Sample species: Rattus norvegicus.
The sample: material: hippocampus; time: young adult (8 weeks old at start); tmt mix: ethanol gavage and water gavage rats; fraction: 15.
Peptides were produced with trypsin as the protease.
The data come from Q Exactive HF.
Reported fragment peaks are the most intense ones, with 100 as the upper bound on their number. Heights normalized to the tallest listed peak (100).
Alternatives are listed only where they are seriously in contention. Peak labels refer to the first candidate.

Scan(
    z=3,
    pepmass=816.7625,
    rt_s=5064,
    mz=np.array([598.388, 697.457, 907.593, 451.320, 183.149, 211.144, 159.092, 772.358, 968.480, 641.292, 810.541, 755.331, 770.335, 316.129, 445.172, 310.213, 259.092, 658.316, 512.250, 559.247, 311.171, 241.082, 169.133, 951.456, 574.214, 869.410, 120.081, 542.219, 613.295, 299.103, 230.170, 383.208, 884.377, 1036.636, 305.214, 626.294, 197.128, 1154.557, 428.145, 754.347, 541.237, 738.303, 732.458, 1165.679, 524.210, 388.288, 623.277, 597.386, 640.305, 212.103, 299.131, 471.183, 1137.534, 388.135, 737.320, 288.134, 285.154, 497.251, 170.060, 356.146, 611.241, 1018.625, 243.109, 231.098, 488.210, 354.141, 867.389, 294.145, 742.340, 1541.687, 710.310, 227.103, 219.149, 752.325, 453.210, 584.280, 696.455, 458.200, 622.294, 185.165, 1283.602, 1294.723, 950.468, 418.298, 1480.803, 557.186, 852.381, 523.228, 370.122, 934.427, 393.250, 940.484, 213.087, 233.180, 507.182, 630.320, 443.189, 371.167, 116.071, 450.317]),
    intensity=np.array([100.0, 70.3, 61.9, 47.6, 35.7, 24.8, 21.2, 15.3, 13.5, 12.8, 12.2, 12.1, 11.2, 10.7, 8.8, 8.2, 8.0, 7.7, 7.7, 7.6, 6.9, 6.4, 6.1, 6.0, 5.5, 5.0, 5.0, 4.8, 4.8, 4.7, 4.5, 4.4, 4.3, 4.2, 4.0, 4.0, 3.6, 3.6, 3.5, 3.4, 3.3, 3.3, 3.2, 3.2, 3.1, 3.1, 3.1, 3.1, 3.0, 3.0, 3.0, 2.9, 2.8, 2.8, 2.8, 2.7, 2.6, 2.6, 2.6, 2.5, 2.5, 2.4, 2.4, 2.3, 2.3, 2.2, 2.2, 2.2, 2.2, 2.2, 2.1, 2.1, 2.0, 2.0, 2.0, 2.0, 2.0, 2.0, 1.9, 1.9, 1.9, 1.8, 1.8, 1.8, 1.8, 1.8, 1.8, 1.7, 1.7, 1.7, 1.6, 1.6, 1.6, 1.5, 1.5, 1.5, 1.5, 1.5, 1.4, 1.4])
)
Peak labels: 120.081 = immonium F, 159.092 = immonium W, 169.133 = PV-CO internal, 183.149 = PI-CO internal, 197.128 = PV internal, 211.144 = PI internal, 212.103 = NP internal, 227.103 = EP internal, 231.098 = EE-CO internal, 241.082 = EE-H2O internal, 243.109 = GNA internal, 259.092 = EE internal, 285.154 = NAV internal, 288.134 = WE-CO internal, 305.214 = tag ion, 310.213 = PIV internal, 311.171 = VNP internal, 316.129 = WE internal, 356.146 = EEP internal, 370.122 = EEE-H2O internal, 371.167 = QGNA internal, 383.208 = PVW internal, 388.135 = EEE internal, 445.172 = WEE internal, 451.320 = y1, 471.183 = b5-NH3, 488.210 = b5, 497.251 = NPVW internal, 512.250 = PVWE internal, 541.237 = b6-H2O, 542.219 = b6-NH3, 559.247 = b6, 574.214 = WEEE internal, 598.388 = y2, 630.320 = a7, 640.305 = b7-H2O, 641.292 = b7-NH3, 658.316 = b7, 697.457 = y3, 754.347 = b8-H2O, 755.331 = b8-NH3, 770.335 = PVWEEE internal, 772.358 = b8, 810.541 = y4, 852.381 = b9-NH3, 869.410 = b9, 907.593 = y5, 940.484 = a10, 950.468 = b10-H2O, 951.456 = b10-NH3, 968.480 = b10, 1018.625 = y6-H2O, 1036.636 = y6, 1137.534 = b11-NH3, 1154.557 = b11, 1165.679 = y7, 1283.602 = b12, 1294.723 = y8, 1480.803 = y9, 1541.687 = b14
Leading candidate: TSQGNAVNPVWEEEPIVFK[TMTpro]
Match confidence: very strong, 99%
Modifications: a TMTpro tag on K19
Chemical formula: C105[13C]7H171N25[15N]2O34
Mass error: -0.0 ppm
Explained intensity: 86%
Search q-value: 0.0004
From protein: 1-phosphatidylinositol 4,5-bisphosphate phosphodiesterase beta-1 (Plcb1, P10687)
Location: 717-735
Protein's organism: Rattus norvegicus